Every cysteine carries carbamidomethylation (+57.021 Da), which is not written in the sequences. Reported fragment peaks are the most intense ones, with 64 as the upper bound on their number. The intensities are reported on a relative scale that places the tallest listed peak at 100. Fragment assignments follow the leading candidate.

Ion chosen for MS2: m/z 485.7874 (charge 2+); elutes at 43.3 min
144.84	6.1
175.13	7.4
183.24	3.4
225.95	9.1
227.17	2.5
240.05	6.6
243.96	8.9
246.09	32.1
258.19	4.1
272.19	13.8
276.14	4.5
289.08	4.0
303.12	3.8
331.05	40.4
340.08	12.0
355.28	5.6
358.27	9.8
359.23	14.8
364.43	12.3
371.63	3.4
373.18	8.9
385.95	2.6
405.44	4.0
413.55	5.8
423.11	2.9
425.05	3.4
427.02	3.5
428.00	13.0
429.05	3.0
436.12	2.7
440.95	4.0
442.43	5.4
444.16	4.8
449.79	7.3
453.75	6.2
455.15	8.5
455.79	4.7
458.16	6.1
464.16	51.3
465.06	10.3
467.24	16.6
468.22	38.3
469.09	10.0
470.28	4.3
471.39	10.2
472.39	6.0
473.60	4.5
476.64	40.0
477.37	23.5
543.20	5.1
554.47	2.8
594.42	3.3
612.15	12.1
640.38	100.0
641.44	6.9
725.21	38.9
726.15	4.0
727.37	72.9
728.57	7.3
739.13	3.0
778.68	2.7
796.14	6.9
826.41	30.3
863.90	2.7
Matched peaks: y1+ (175.13); y2+ (246.09); y3+ (359.23); y5+ (543.20); y5++ (272.19); y6+ (640.38); y7+ (727.37); y7++ (364.43); y8+ (826.41); b1+ (144.84); b2+ (243.96); b3+ (331.05); b4+ (428.00); b6+ (612.15); b7+ (725.21); y4-NH3+ (455.15); b2-H2O+ (225.95); a3+ (303.12); parent-H2O++ (476.64); b4+ M+1 (429.05); y6+ M+1 (641.44); b7+ M+1 (726.15); y7+ M+1 (728.57)
Proposed peptide: (+43.01)-TVSPALIAR (probable)
PTMs: carbamylation on the N-terminus | Formula: C42H75N13O13 | Calculated mass: 969.5607 Da | Share of listed intensity explained: 60% | Backbone bonds with an ion: 7 of 8 | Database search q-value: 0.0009 | Measured neutral mass: 969.560 Da

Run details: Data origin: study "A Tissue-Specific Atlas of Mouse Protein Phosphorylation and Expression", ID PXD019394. Species: Mus musculus. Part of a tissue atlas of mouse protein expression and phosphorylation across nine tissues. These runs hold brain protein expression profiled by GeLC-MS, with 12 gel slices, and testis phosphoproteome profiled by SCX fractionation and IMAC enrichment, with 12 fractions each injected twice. Recorded for this sample: run type: fraction series; material: testis; extract: phosphopeptides, SCX-IMAC enrichment; fraction: 3. Proteins were digested with trypsin. Peptides were fragmented with CID and the spectra were recorded on LTQ Orbitrap. Fragment tolerance: 0.5 m/z.